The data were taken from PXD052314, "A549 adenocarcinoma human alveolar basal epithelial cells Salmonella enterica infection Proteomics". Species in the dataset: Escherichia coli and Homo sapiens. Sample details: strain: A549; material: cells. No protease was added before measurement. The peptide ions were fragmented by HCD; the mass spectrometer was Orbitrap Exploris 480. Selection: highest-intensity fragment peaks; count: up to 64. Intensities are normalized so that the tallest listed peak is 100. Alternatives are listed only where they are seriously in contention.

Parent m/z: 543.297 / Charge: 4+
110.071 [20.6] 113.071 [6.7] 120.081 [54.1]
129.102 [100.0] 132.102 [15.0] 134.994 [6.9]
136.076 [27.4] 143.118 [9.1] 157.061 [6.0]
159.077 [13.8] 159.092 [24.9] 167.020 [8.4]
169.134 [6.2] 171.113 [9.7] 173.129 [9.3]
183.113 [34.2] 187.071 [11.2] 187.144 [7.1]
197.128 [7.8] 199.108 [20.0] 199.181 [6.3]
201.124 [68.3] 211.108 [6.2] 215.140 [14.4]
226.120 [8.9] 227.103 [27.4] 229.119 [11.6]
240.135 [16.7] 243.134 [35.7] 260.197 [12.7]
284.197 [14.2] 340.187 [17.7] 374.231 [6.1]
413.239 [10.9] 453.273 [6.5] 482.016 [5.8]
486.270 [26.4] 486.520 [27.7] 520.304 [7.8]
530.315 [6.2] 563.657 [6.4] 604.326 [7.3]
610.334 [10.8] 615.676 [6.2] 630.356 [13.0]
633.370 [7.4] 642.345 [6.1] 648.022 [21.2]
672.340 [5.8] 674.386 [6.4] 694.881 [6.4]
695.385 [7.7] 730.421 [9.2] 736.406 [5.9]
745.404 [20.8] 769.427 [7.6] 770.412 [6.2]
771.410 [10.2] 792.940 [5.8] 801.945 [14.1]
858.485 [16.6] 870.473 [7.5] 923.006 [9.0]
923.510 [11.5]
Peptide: EVPELLTEAEKKEWVEKL (99%)
Chemical formula: C99H160N22O32
Calculated monoisotopic mass: 2169.1569 Da
Explained intensity: 37%
Backbone bonds with an ion: 11 of 17
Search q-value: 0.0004
Species: Homo sapiens
Residues the ladder does not order: E1-V2, A9-E10, K11-E13, W14-E16
Fragment assignments:
| m/z | ion |
|---|---|
| 132.102 | y1 |
| 159.092 | imm. W |
| 201.124 | a2 |
| 211.108 | b2-H2O |
| 229.119 | b2 |
| 260.197 | y2 |
| 340.187 | int(PEL) |
| 453.273 | int(PELL) |
| 486.270 | y16^4 |
| 486.520 | y16^4 13C |
| 530.315 | y8^2 |
| 615.676 | y15^3 |
| 630.356 | y10^2 |
| 648.022 | y16^3 |
| 674.386 | y5 |
| 694.881 | y11^2 |
| 695.385 | y11^2 13C |
| 745.404 | y12^2 |
| 792.940 | y13-H2O^2 |
| 801.945 | y13^2 |
| 858.485 | y14^2 |
| 923.006 | y15^2 |
| 923.510 | y15^2 13C |